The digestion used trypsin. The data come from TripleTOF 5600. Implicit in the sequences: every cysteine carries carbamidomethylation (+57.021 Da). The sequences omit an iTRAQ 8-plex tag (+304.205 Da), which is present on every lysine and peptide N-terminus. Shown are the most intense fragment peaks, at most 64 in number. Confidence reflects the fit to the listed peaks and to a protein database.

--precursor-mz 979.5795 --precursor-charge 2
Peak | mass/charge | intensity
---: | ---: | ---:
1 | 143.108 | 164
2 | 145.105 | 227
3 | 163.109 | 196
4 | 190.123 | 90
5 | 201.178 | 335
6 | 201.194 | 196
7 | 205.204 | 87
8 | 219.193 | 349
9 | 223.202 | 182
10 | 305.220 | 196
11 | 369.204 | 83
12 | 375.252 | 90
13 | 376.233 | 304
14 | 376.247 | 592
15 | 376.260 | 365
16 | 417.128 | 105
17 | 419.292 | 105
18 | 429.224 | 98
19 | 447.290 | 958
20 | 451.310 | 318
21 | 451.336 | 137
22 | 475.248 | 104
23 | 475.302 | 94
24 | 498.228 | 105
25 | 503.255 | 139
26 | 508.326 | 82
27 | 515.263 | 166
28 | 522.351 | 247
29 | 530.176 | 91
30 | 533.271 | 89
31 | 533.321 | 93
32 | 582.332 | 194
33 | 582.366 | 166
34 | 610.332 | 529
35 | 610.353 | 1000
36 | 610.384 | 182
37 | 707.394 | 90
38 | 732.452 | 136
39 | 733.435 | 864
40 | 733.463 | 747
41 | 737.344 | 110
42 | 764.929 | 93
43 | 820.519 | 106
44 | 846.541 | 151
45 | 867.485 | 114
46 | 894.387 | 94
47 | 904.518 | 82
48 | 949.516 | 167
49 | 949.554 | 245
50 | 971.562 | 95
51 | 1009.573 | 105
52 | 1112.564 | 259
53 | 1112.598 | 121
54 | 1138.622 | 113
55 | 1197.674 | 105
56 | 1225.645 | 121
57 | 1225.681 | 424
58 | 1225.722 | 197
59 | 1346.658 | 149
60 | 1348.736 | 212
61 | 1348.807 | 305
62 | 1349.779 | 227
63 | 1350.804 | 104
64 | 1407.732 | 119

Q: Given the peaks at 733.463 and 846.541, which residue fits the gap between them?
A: It works out to 113.078, which fits leucine or isoleucine (L/I) (residue mass 113.084).

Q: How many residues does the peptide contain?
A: It contains 12 residues.

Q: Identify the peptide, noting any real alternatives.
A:
1) AAYPIEYIPNAK (99%)

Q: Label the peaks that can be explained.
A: [(376.247, "b1"), (419.292, "a2"), (447.290, "b2"), (451.310, "y1"), (522.351, "y2"), (582.366, "a3"), (610.353, "b3"), (707.394, "b4"), (733.463, "y4"), (846.541, "y5"), (949.516, "b6"), (1112.598, "b7"), (1138.622, "y7"), (1197.674, "a8"), (1225.681, "b8")]

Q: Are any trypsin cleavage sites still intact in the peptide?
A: Zero missed sites.

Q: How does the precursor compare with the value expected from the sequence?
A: +15.8 ppm, based on a calculated m/z of 979.5640.

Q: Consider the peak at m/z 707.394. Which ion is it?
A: The peak at m/z 707.394 is b4: the first 4 residues (AAYP), charge 1+.

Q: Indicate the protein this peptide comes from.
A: phosphoenolpyruvate carboxykinase (ATP) (Ahy_A08g038631, A0A445BU86), residues 488 to 499; it is shared, with other genes numbering 1.